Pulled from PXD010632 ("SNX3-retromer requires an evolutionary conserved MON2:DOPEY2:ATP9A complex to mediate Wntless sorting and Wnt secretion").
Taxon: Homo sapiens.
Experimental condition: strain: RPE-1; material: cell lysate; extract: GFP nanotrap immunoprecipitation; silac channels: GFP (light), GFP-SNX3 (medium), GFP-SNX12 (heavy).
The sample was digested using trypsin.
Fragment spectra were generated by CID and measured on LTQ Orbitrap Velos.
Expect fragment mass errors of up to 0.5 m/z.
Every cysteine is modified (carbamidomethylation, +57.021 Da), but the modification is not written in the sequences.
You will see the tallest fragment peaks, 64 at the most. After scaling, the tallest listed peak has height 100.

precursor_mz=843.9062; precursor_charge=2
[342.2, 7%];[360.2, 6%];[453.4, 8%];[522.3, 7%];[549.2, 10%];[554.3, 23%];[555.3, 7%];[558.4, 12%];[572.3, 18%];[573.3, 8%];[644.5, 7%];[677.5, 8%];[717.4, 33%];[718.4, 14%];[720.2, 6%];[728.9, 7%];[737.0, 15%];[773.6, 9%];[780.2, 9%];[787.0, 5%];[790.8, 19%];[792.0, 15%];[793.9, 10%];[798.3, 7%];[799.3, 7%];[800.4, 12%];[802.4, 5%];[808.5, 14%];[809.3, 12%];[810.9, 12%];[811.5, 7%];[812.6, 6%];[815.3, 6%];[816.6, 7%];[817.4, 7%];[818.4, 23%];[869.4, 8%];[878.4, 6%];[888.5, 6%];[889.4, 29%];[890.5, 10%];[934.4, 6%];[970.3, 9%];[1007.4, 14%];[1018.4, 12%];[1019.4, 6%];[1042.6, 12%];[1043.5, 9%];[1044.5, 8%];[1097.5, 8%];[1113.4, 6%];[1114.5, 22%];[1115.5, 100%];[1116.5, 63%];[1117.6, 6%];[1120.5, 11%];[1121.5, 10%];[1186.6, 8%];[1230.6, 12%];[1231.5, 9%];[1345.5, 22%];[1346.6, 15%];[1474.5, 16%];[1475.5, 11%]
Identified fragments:
- 453.4: y5
- 717.4: y7
- 818.4: y8
- 889.4: y9
- 1018.4: y10
- 1115.5: y11
- 558.4: y11(2+)
- 1230.6: y12
- 1345.5: y13
- 1474.5: y14
- 342.2: b3
- 572.3: b5
- 798.3: b7
- 869.4: b8
- 970.3: b9
- 800.4: y8-H2O
- 1097.5: y11-H2O
- 549.2: y11-H2O(2+)
- 728.9: y14-H2O(2+)
- 780.2: b7-H2O
- 554.3: y6 or b5-H2O
- 573.3: b5 13C
- 718.4: y7 13C
- 890.5: y9 13C
- 1019.4: y10 13C
- 1116.5: y11 13C
- 1231.5: y12 13C
- 1346.6: y13 13C
- 1475.5: y14 13C
Sequence: VLEDDPEATYTTSGGK(+4)
How sure: 0.99
Also possible: none in contention
Modifications: a SILAC label on K16; Intensity explained: 62%; From protein: Ephrin type-A receptor 2 (EPHA2, P29317); Location: 763-778; Protein's organism: Homo sapiens